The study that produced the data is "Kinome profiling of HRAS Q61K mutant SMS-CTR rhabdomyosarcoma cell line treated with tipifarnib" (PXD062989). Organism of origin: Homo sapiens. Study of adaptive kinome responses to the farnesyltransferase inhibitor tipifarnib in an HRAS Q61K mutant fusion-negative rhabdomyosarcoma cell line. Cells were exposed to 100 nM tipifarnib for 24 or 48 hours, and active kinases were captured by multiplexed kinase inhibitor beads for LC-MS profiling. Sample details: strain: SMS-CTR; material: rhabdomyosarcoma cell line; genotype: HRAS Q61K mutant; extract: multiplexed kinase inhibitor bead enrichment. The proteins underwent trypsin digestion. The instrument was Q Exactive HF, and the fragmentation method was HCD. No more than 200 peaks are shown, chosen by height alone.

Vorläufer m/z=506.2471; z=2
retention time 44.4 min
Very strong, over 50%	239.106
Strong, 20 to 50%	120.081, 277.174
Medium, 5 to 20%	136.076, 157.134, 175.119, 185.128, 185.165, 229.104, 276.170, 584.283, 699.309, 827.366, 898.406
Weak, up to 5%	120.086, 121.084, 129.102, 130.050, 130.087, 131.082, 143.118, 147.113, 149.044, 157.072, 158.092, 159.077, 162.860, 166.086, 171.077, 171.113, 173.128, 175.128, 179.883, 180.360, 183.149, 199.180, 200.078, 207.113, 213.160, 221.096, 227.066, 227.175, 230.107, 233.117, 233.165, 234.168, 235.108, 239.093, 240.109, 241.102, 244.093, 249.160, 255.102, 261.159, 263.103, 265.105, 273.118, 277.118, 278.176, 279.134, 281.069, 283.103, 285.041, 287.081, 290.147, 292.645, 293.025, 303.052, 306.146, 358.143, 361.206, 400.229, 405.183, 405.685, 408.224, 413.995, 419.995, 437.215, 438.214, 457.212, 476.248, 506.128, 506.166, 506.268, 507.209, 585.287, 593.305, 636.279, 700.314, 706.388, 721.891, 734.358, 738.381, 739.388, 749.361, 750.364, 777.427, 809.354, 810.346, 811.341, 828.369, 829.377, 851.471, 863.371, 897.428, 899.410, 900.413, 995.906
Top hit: LAQDFFDR
Confidence in the match: very strong, 99%
Mods: none
Chemical formula: C46H66N12O14
Error: -2.5 ppm
Neutral mass: 1010.480 Da
Peptide ends: one end was not made by the enzyme
Residues whose order the peaks leave open: none
Fragment annotation: immonium F at 120.081, immonium F M+1 at 121.084, a2 at 157.134, y1-NH3 at 158.092, y1 at 175.119, b2 at 185.128, y2-NH3 at 273.118, y2 at 290.147, y4++ at 292.645, y6-H2O++ at 405.183, y6-H2O++ M+1 at 405.685, y3 at 437.215, y3 M+1 at 438.214, y4 at 584.283, y4 M+1 at 585.287, y5 at 699.309, y5 M+1 at 700.314, y6-H2O at 809.354, y6-NH3 at 810.346, y6 at 827.366, y6 M+1 at 828.369, y6 M+2 at 829.377, y7 at 898.406, y7 M+1 at 899.410, y7 M+2 at 900.413